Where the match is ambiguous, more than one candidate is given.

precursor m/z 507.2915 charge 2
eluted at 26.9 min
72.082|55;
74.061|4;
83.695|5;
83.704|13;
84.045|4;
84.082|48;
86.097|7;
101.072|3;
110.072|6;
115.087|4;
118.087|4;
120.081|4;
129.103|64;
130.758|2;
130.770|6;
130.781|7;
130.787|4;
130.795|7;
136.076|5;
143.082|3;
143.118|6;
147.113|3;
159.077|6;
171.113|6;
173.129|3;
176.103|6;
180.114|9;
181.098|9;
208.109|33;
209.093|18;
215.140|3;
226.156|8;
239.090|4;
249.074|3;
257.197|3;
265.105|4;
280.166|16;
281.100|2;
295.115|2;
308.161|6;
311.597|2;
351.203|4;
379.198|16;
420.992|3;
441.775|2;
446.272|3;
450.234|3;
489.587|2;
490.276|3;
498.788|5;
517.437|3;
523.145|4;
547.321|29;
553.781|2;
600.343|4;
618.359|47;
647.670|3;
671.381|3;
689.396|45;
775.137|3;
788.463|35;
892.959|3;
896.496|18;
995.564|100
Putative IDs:
  QPVAATRTAV | 0.99
Elemental formula: C43H76N14O14
Theoretical neutral mass: 1012.5665 Da
Precursor error: +1.9 ppm
Explained intensity: 46%
Bonds covered: 6 of 9
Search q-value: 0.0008
Species: Homo sapiens
Neutral mass: 1012.568 Da
Peak identities: 72.082 = immonium V; 74.061 = immonium T; 84.045 = immonium Q-NH3; 101.072 = a1; 115.087 = internal-AA-CO; 118.087 = y1; 143.082 = internal-AA; 171.113 = y2-H2O; 208.109 = b2-H2O; 209.093 = b2-NH3; 308.161 = b3-NH3; 379.198 = b4-NH3; 446.272 = y4; 450.234 = b5-NH3; 547.321 = y5; 600.343 = y6-H2O; 618.359 = y6; 671.381 = y7-H2O; 689.396 = y7; 788.463 = y8; 896.496 = b9

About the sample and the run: The sample was sourced from Homo sapiens. Sample details: material: leukemic blasts; clinical group: acute myeloid leukemia; extract: MHC class I peptides. Was there a digestion step? No, the peptides were measured without protease treatment. The data come from Q Exactive HF.